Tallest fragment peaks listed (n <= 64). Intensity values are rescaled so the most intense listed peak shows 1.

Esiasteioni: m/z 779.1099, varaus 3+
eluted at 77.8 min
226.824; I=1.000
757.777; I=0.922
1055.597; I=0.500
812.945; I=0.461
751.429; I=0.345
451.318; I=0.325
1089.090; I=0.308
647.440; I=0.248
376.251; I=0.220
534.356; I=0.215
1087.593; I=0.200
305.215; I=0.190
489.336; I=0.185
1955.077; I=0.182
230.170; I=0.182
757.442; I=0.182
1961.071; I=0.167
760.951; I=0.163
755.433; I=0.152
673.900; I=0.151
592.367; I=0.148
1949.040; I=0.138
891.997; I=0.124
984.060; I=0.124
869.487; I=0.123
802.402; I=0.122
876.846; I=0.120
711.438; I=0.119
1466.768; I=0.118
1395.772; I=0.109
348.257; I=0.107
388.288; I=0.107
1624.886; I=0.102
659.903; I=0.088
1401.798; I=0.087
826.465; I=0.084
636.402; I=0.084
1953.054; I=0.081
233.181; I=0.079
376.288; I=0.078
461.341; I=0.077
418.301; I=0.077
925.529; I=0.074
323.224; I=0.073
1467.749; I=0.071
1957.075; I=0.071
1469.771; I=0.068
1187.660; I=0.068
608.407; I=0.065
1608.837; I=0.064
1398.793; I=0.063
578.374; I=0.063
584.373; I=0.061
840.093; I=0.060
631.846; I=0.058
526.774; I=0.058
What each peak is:
305.215  tag ion
348.257  a1
376.251  b1
451.318  y1
461.341  a2
489.336  b2
534.356  y2-CH4SO
592.367  b5++
608.407  a3
636.402  b3
647.440  y3-CH4SO
673.900  b6++
711.438  y3
751.429  b4
755.433  b7++
757.777  p-CH4SO+++
812.945  b8++
826.465  y4
869.487  b9++
925.529  y5-CH4SO
1624.886  b8
Candidate sequences:
1) [+304.2071]-AIFDK[+304.2071]YYDLM[+15.9949]K[+304.2071]: 99%
Theoretical neutral mass: 2334.3115 Da
Mass error: -1.6 ppm
Bonds covered: 10 of 10
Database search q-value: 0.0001
Precursor neutral mass: 2334.308 Da
Order not fixed by the main ion series: none

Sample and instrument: Proteins were cut into peptides with trypsin. Data were collected on Orbitrap Fusion Lumos.